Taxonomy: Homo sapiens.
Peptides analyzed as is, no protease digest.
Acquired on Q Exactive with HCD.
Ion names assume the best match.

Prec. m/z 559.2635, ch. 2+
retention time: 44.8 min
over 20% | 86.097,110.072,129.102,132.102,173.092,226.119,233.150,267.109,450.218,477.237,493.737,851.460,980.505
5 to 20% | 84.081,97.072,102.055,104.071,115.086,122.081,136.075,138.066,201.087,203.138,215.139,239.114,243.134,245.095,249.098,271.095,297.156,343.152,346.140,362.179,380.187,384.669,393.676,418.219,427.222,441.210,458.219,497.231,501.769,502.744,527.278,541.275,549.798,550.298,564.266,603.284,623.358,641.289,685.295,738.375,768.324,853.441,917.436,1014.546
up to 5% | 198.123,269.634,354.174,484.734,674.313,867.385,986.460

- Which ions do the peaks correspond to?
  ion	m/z
y1 +L	132.102
y2 +T	233.150
y3 +M(ox)	380.187
y4 +P	477.237
y5 +S	564.266
y9	917.436
b2 +AE	201.087
b5 +PQA	497.231
b7 +GS	641.289
y2-H2O	215.139
y3-H2O	362.179
y6-H2O	603.284
y7-H2O	674.313
y9-CH4SO	853.441
a2	173.092
internal PQA	297.156
internal PM(ox)T	346.140
internal PQAG	354.174
internal PQAGS	441.210
imm L/I	86.097
imm E	102.055

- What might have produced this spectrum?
  AEPQAGSPM(ox)TL
Est. probability: 0.99

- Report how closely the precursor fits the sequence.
  A theoretical m/z of 559.2633 puts the error at +0.3 ppm.

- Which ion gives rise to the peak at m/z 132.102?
  m/z 132.102 is assigned as y1, that is, the last residue (L), charge 1+.

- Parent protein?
  Fc receptor-like A (FCRLA, Q7L513), residues 180 to 190.